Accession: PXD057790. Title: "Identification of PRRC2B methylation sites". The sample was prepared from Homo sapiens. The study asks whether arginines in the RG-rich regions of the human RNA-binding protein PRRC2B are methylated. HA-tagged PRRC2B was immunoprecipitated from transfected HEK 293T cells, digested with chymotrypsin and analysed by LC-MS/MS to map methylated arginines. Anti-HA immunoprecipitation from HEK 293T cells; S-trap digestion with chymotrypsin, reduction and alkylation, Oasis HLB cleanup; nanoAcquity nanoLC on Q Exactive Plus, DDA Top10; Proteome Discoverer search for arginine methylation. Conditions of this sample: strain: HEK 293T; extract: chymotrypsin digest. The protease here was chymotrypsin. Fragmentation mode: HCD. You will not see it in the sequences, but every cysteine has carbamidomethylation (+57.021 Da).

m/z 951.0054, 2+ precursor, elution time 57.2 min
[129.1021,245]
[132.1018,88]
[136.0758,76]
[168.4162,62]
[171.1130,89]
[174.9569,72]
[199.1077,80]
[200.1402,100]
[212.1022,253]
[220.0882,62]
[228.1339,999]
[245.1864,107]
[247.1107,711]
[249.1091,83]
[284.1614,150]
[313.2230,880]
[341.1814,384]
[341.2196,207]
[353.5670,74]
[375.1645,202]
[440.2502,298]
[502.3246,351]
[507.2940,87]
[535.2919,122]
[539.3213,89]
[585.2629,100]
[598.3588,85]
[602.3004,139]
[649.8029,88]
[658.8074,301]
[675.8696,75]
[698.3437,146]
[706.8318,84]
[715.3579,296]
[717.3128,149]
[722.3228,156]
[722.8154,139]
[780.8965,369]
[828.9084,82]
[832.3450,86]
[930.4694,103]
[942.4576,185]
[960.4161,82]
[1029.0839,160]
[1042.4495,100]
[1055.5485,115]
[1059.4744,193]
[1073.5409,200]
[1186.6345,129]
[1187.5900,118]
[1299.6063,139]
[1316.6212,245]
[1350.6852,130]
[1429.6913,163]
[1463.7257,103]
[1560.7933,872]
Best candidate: IGGLPNYLNDDQVKELL
Match confidence: 0.99
PTMs: none
Molecular formula: C85H137N21O28
Calculated mass: 1899.9942 Da
Precursor error: +1.1 ppm
Intensity explained: 47%
Bonds covered: 9 of 16
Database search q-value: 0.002
Protein's organism: Homo sapiens
Measured neutral mass: 1899.996 Da
Assignments:
[129.1021,245] = ?
[132.1018,88] = y1
[136.0758,76] = immonium Y
[168.4162,62] = ?
[171.1130,89] = b2
[174.9569,72] = ?
[199.1077,80] = ?
[200.1402,100] = a3
[212.1022,253] = ?
[220.0882,62] = ?
[228.1339,999] = b3
[245.1864,107] = y2
[247.1107,711] = ?
[249.1091,83] = ?
[284.1614,150] = ?
[313.2230,880] = a4
[341.1814,384] = ?
[341.2196,207] = b4
[353.5670,74] = ?
[375.1645,202] = int PNY
[440.2502,298] = ?
[502.3246,351] = y4
[507.2940,87] = ?
[535.2919,122] = b6-NH3
[539.3213,89] = ?
[585.2629,100] = ?
[598.3588,85] = ?
[602.3004,139] = ?
[649.8029,88] = ?
[658.8074,301] = ?
[675.8696,75] = ?
[698.3437,146] = b7-NH3
[706.8318,84] = ?
[715.3579,296] = ?
[717.3128,149] = ?
[722.3228,156] = ?
[722.8154,139] = ?
[780.8965,369] = y13++
[828.9084,82] = b15++
[832.3450,86] = ?
[930.4694,103] = ?
[942.4576,185] = ?
[960.4161,82] = ?
[1029.0839,160] = ?
[1042.4495,100] = ?
[1055.5485,115] = y9-H2O
[1059.4744,193] = ?
[1073.5409,200] = y9
[1186.6345,129] = y10
[1187.5900,118] = ?
[1299.6063,139] = ?
[1316.6212,245] = ?
[1350.6852,130] = ?
[1429.6913,163] = ?
[1463.7257,103] = y12
[1560.7933,872] = y13